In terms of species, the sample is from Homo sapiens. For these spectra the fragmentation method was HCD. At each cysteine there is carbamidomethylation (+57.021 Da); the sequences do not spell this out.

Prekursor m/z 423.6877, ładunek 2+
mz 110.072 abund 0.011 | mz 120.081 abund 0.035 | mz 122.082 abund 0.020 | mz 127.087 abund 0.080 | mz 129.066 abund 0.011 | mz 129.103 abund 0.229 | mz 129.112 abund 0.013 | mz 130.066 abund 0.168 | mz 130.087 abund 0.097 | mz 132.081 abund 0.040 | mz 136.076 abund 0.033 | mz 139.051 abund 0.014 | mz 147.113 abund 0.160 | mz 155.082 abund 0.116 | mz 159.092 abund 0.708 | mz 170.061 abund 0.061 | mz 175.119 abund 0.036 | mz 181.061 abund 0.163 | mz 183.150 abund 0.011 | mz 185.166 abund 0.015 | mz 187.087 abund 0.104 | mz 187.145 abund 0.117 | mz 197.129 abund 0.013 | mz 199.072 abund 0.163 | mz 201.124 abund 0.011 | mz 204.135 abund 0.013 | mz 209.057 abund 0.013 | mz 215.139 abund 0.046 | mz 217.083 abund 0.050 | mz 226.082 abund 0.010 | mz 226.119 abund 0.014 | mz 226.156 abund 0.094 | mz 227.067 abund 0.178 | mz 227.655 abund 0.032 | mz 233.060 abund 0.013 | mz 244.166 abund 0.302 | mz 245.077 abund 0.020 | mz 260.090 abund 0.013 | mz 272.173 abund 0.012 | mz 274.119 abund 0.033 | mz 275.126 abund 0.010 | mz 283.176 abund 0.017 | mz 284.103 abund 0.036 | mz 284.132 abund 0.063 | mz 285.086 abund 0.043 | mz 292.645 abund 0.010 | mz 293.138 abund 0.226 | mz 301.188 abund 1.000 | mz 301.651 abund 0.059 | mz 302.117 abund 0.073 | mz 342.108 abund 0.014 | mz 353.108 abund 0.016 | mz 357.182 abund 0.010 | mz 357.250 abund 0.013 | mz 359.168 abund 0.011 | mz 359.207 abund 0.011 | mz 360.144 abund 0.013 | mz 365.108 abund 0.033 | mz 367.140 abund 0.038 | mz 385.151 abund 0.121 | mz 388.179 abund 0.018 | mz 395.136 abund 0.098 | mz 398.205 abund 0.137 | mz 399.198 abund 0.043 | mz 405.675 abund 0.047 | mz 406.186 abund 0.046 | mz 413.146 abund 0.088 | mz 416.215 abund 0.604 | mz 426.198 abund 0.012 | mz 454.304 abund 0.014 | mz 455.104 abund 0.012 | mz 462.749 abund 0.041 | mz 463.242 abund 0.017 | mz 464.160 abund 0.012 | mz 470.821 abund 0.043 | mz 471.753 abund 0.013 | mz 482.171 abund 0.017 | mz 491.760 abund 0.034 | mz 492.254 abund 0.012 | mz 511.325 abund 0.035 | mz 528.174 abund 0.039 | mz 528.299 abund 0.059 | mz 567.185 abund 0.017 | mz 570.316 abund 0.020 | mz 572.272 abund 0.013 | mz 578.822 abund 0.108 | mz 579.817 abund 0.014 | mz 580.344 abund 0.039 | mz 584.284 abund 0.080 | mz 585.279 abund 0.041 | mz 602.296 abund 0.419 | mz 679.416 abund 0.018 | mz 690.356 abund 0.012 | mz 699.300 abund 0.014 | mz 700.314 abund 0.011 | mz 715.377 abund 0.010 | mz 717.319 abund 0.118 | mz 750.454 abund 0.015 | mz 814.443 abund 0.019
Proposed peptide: EDWDGPK
Confidence in the match: confident
PTMs: none | Molecular formula: C37H51N9O14 | Calculated mass: 845.3555 Da | Intensity explained: 66% | Precursor neutral mass: 845.361 Da | Order not fixed by the main ion series: none
Peak assignments: int(GP-28) (127.09) | y1-18 (129.10) | y1-17 (130.09) | y1 (147.11) | int(GP) (155.08) | W immonium (159.09) | a2 (217.08) | y2-18 (226.16) | b2-18 (227.07) | y2 (244.17) | b2 (245.08) | int(DW-28) (274.12) | y3-18 (283.18) | y5-18^2 (292.65) | y5-17^2 (293.14) | y3 (301.19) | y5^2 (301.65) | int(DW) (302.12) | y6^2 (359.17) | y4-18 (398.21) | b3-18 (413.15) | y4 (416.22) | b4-18 (528.17) | y5-18 (584.28) | y5 (602.30) | y6 (717.32)